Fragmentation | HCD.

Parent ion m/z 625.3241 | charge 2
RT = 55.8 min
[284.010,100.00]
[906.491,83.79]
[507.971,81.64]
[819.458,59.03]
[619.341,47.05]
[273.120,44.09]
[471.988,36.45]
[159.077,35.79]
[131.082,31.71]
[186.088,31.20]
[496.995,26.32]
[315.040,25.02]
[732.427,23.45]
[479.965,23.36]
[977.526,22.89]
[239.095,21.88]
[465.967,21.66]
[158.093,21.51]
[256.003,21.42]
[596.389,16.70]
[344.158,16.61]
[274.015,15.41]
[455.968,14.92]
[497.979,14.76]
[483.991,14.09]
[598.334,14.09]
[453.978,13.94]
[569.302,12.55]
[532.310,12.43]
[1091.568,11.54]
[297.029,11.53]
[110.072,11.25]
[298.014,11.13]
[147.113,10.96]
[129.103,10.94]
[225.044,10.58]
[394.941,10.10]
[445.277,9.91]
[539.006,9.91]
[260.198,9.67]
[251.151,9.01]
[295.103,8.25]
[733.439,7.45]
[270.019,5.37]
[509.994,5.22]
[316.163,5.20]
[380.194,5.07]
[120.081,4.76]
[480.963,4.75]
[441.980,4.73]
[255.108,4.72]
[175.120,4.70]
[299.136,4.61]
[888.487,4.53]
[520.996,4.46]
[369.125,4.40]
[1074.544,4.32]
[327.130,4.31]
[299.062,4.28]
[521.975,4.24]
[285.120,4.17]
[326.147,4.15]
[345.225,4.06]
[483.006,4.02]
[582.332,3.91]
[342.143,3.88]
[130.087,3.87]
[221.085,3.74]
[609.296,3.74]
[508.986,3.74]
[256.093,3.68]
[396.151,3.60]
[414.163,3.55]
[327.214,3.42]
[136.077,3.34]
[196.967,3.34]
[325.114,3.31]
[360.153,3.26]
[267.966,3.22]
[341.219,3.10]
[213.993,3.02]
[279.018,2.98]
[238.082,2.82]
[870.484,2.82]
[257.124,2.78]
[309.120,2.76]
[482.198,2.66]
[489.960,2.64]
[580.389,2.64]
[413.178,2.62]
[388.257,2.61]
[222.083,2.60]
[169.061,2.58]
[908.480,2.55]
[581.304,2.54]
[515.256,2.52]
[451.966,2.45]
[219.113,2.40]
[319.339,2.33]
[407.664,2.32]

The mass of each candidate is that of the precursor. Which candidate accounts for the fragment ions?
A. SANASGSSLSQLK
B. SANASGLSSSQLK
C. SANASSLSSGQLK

C fits best. Matches (b and y ions) = 10 for A, 10 for B and 14 for C.

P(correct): 0.99
Peak identities:
906.491 → y9
819.458 → y8
619.341 → y6
273.120 → b3
159.077 → b2
131.082 → a2
732.427 → y7
977.526 → y10
344.158 → b4
532.310 → y5
1091.568 → y11
147.113 → y1
129.103 → y1-18
445.277 → y4
260.198 → y2
316.163 → a4
255.108 → b3-18
888.487 → y9-18
1074.544 → y11-17
327.130 → b4-17
326.147 → b4-18
130.087 → y1-17
256.093 → b3-17
414.163 → b5-17
360.153 → int. NASS
257.124 → int. ANA
413.178 → b5-18
388.257 → y3